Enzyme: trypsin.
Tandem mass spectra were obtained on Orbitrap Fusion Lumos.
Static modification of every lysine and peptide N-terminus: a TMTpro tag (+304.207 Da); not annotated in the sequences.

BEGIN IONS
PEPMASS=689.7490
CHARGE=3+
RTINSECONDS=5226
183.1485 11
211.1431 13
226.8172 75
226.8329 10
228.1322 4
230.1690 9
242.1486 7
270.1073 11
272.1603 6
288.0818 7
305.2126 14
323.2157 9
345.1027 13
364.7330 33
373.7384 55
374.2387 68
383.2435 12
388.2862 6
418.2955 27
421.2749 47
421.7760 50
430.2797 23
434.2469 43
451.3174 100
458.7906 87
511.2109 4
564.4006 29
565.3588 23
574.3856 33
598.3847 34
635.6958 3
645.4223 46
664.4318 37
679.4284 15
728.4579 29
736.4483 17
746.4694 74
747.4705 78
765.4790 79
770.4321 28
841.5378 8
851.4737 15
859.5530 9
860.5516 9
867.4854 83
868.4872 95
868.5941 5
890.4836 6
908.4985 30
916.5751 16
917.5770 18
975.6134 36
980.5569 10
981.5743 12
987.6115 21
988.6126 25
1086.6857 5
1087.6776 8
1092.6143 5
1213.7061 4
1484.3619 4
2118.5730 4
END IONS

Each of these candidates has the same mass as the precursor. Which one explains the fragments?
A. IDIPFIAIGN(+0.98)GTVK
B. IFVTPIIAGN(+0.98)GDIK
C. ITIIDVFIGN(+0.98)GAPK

Answer: B

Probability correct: 99%
Annotation: 242.1486 is internal IAG; 288.0818 is internal N(+0.98)GD; 305.2126 is cleaved tag; 345.1027 is internal GN(+0.98)GD; 418.2955 is b1; 451.3174 is y1; 564.4006 is y2; 565.3588 is b2; 664.4318 is b3; 679.4284 is y3; 736.4483 is y4; 747.4705 is b4-18; 765.4790 is b4; 851.4737 is y5; 890.4836 is y6-18; 908.4985 is y6; 975.6134 is b6; 1092.6143 is y8